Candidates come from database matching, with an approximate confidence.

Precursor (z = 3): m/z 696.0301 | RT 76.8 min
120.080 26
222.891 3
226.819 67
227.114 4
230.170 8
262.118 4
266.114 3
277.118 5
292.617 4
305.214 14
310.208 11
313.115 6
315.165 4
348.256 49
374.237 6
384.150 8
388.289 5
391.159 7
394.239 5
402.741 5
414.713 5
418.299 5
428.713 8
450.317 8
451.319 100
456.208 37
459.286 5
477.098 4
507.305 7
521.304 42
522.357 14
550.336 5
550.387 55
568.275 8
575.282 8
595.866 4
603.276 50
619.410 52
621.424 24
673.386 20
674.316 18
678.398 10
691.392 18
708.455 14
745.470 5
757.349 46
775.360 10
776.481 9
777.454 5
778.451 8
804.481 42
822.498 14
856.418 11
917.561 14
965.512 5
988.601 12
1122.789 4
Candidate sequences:
1. (tmtpro)-C(triox)FATVNFENSAVK(tmtpro) [90%]
Mods: a TMTpro tag on the N-terminus, trioxidation on C1 and a TMTpro tag on K13; Elemental formula: C79[13C]14H146N18[15N]4O29S; Theoretical neutral mass: 2085.0698 Da; Precursor error: -0.6 ppm; Cleavages seen: 9 of 12
Peak assignments:
451.319: y1
550.387: y2
603.276: b2
757.349: b4-H2O
804.481: y5-H2O
456.208: b1
120.080: immonium F
621.424: y3
674.316: b3
305.214: cleaved tag
708.455: y4
822.498: y5
856.418: b5-H2O
775.360: b4
575.282: a2
391.159: NFE internal
277.118: FE internal
315.165: TVN internal
262.118: NF internal

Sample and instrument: Digestion enzyme: trypsin. Mass spectrometer used: Orbitrap Fusion Lumos.